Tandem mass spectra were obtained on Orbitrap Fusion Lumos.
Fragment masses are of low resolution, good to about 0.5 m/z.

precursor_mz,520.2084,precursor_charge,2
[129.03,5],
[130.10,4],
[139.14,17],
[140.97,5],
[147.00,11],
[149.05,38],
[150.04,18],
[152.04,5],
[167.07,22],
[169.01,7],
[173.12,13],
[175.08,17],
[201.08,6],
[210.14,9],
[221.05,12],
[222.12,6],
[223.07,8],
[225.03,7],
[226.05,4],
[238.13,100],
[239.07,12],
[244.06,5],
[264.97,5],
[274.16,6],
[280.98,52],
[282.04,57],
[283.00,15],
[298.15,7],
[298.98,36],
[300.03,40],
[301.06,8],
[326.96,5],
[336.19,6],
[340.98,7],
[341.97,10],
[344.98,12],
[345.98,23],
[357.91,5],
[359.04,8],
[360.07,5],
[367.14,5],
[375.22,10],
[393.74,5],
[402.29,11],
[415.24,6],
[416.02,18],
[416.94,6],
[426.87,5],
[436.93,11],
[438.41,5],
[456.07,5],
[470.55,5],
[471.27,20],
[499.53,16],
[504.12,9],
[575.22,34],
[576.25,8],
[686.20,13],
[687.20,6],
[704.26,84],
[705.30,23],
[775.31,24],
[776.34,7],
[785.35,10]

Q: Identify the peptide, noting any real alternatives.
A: S(+79.97)PAEAEAER
Match confidence: 99%

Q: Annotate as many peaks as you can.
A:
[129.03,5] ?,
[130.10,4] ?,
[139.14,17] ?,
[140.97,5] ?,
[147.00,11] ?,
[149.05,38] ?,
[150.04,18] ?,
[152.04,5] ?,
[167.07,22] b2-H3PO4,
[169.01,7] ?,
[173.12,13] ?,
[175.08,17] y1,
[201.08,6] ?,
[210.14,9] ?,
[221.05,12] ?,
[222.12,6] ?,
[223.07,8] ?,
[225.03,7] ?,
[226.05,4] ?,
[238.13,100] b3-H3PO4,
[239.07,12] ?,
[244.06,5] ?,
[264.97,5] b2,
[274.16,6] ?,
[280.98,52] ?,
[282.04,57] ?,
[283.00,15] ?,
[298.15,7] ?,
[298.98,36] ?,
[300.03,40] ?,
[301.06,8] ?,
[326.96,5] ?,
[336.19,6] b3,
[340.98,7] ?,
[341.97,10] ?,
[344.98,12] ?,
[345.98,23] ?,
[357.91,5] ?,
[359.04,8] ?,
[360.07,5] ?,
[367.14,5] b4-H3PO4,
[375.22,10] y3,
[393.74,5] ?,
[402.29,11] ?,
[415.24,6] ?,
[416.02,18] ?,
[416.94,6] ?,
[426.87,5] ?,
[436.93,11] y8++,
[438.41,5] ?,
[456.07,5] ?,
[470.55,5] ?,
[471.27,20] precursor-H3PO4++,
[499.53,16] ?,
[504.12,9] y4,
[575.22,34] y5,
[576.25,8] y5 isotope,
[686.20,13] y6-H2O,
[687.20,6] ?,
[704.26,84] y6,
[705.30,23] y6 isotope,
[775.31,24] y7,
[776.34,7] y7 isotope,
[785.35,10] ?